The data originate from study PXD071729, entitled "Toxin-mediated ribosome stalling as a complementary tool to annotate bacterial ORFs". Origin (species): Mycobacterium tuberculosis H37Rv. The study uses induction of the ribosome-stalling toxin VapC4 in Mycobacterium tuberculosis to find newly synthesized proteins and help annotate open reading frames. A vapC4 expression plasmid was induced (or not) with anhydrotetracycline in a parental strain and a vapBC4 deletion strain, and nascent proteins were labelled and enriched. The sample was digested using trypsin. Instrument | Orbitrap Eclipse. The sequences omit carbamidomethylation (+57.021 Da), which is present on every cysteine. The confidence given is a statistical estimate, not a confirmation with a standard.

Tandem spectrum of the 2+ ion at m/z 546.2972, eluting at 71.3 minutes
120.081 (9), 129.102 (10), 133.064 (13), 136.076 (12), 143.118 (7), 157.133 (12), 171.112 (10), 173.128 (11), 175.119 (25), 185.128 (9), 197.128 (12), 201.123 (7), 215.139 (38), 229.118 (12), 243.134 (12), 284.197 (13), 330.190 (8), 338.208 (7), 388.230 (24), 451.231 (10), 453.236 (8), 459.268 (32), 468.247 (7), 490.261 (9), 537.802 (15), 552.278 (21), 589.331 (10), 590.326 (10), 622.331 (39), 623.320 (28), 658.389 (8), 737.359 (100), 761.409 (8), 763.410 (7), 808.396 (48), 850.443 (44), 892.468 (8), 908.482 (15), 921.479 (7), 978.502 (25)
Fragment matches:
* 737.359 = y6
* 808.396 = y7
* 623.320 = y5
* 175.119 = y1
* 978.502 = y9
* 552.278 = y4
* 284.197 = b3
* 157.133 = int LA-CO
* 171.112 = b2
* 451.231 = y3
* 120.081 = imm F
* 185.128 = int LA
* 921.479 = y8
* 143.118 = a2
Rank 1: LGLANATFER
Probability: 0.99
Modified residues: none | Elemental formula: C48H78N14O15 | Theoretical neutral mass: 1090.5771 Da | Matched intensity: 46% | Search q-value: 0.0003 | Protein match: S-adenosylmethionine-dependent methyltransferase Rv2258c (Rv2258c, O53532) | Location: 218-227 | Precursor neutral mass: 1090.580 Da
Likely also present: ELLDYAGGVR, 2+, precursor 546.79. Ions: b2 243.134, y4 388.230, y5 459.268, y6 622.331, y8 850.443